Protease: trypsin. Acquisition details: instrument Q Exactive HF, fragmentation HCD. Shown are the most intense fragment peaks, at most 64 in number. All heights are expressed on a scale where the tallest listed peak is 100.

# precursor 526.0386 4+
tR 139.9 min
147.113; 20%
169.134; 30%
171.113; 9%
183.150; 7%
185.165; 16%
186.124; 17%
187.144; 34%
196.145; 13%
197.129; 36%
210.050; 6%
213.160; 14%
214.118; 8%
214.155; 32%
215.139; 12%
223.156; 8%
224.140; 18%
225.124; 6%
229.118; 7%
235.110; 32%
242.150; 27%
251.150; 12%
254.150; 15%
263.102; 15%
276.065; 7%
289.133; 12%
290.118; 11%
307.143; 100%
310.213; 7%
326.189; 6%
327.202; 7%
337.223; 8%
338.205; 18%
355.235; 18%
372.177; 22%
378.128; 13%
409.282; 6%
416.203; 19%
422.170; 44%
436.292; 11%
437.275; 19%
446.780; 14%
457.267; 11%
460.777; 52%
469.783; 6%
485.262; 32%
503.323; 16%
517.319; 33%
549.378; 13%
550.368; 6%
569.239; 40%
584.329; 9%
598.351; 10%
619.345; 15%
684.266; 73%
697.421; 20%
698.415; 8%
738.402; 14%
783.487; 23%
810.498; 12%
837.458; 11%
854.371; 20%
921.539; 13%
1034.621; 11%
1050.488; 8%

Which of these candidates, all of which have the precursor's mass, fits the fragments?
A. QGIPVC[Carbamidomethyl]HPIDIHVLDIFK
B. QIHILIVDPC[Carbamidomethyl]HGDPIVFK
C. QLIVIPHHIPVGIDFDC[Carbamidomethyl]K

C, i.e. QLIVIPHHIPVGIDFDC[Carbamidomethyl]K.

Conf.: very high, 99%
Labelled peaks: 147.113 [y1], 169.134 [int PV-28], 171.113 [int GI], 185.165 [int IV-28], 197.129 [int PV], 213.160 [int IV], 214.155 [a2], 223.156 [int HI-28], 224.140 [b2-18], 225.124 [b2-17], 229.118 [int ID], 242.150 [b2], 251.150 [int HI], 254.150 [int PVG], 263.102 [int DF], 276.065 [int DC[Carbamidomethyl]], 289.133 [y2-18], 290.118 [y2-17], 307.143 [y2], 310.213 [int VIP], 337.223 [b3-18], 338.205 [b3-17], 355.235 [b3], 372.177 [int PHH], 378.128 [int DFD], 422.170 [y3], 436.292 [b4-18], 437.275 [b4-17], 460.777 [b8-18^2], 469.783 [b8^2], 485.262 [int IPHH], 517.319 [b9-18^2], 549.378 [b5-18], 569.239 [y4], 684.266 [y5], 783.487 [b7-18], 854.371 [y7], 921.539 [b8-17], 1034.621 [b9-17], 1050.488 [y9]